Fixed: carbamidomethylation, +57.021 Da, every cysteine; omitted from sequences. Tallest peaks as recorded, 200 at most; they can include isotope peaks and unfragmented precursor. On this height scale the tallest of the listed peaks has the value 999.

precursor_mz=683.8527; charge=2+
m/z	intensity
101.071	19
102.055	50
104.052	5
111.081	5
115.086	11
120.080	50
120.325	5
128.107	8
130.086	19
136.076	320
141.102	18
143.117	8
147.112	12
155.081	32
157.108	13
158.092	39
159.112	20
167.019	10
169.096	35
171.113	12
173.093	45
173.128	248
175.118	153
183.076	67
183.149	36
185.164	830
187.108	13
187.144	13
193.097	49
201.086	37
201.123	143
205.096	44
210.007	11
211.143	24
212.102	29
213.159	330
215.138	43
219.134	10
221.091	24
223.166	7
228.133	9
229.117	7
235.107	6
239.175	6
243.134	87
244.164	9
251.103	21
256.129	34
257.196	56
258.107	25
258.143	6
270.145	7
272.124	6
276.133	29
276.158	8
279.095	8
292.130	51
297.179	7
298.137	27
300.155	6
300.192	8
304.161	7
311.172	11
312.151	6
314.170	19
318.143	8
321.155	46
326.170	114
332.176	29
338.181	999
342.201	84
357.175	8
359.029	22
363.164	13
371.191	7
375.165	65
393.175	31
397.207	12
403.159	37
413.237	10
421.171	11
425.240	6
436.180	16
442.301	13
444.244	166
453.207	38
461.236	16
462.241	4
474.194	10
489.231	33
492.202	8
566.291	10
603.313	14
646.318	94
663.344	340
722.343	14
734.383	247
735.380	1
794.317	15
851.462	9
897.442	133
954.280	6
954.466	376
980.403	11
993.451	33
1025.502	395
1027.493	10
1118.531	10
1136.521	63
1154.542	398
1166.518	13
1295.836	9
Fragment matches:
m/z 175.118: y1
m/z 338.181: y2
m/z 453.207: y3
m/z 566.291: y4
m/z 663.344: y5
m/z 734.383: y6
m/z 897.442: y7
m/z 954.466: y8
m/z 1025.502: y9
m/z 1154.542: y10
m/z 213.159: b2
m/z 342.201: b3
m/z 413.237: b4
m/z 157.108: y1-H2O
m/z 158.092: y1-NH3
m/z 321.155: y2-NH3
m/z 436.180: y3-NH3
m/z 646.318: y5-NH3
m/z 185.164: a2
m/z 141.102: internal AP-CO
m/z 169.096: internal AP
m/z 173.093: internal EA-CO
m/z 183.076: internal EA-H2O
m/z 183.149: internal PL-CO
m/z 193.097: internal GY-CO
m/z 201.086: internal EA
m/z 201.123: internal LD-CO
m/z 211.143: internal PL
m/z 215.138: internal IE-CO
m/z 221.091: internal GY
m/z 229.117: internal LD
m/z 235.107: internal YA
m/z 243.134: internal IE
m/z 251.103: internal DY-CO
m/z 258.107: internal EAG
m/z 279.095: internal DY
m/z 292.130: internal AGY
m/z 314.170: internal IEA
m/z 326.170: internal PLD
m/z 363.164: internal AGYA
m/z 371.191: internal IEAG
m/z 397.207: internal APLD
m/z 421.171: internal EAGY
m/z 489.231: internal PLDY
m/z 102.055: imm E
m/z 136.076: imm Y
m/z 735.380: y6 iso1
Suggested sequence: VIEAGYAPLDYR (99%)
Mods: none | Calculated monoisotopic mass: 1365.6929 Da | Share of listed intensity explained: 80% | Protein match: Cysteine--tRNA ligase (cysS, A0AA87TGE6) | Neutral mass: 1365.691 Da | Residues the ladder does not order: V1-I2

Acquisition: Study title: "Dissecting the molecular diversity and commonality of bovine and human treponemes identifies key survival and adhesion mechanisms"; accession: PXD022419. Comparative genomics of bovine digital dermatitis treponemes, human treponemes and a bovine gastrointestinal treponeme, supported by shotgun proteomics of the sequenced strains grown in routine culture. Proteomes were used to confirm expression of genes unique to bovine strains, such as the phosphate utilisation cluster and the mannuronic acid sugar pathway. Recorded for this sample: material: cell pellet. The digestion used trypsin. Spectra from Q Exactive.